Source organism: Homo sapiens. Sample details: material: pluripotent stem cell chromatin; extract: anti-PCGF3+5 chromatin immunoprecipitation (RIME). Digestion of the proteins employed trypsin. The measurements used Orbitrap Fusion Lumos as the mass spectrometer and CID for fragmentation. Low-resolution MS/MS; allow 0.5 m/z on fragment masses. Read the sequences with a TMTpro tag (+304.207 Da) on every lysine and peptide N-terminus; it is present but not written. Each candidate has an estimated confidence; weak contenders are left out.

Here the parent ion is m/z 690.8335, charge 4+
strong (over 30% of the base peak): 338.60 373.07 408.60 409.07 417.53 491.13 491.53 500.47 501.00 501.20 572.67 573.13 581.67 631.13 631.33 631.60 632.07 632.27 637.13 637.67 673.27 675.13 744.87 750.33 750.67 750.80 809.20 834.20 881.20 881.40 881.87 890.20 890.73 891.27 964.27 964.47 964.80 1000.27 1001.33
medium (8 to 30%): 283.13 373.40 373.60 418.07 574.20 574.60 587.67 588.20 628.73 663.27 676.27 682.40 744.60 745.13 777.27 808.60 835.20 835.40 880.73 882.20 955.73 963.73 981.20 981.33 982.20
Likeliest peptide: DQQSAFYEILNM(ox)PN(deam)LNEEQR
Confidence: doubtful
Other candidates: DQQSAFYEILNM(ox)PNLN(deam)EEQR [doubtful]; DQQSAFYEILNM(ox)PNLNEEQ(deam)R [doubtful]; DQQSAFYEILN(deam)M(ox)PNLNEEQR [doubtful]
From protein: Immunoglobulin G-binding protein A (spa, P38507); Position in protein: 103-122; Taxon: Staphylococcus aureus
Assigned peaks for the first candidate:
ion	m/z
y10++	631.60
y5	675.13
y12++	744.60
b4-H2O	745.13
b10++	750.67
y13++	809.20
b5	834.20
b5 iso1	835.20
b12++	880.73
y14++	890.73
y15++	963.73
b6	981.33
y8	1000.27
y8 iso1	1001.33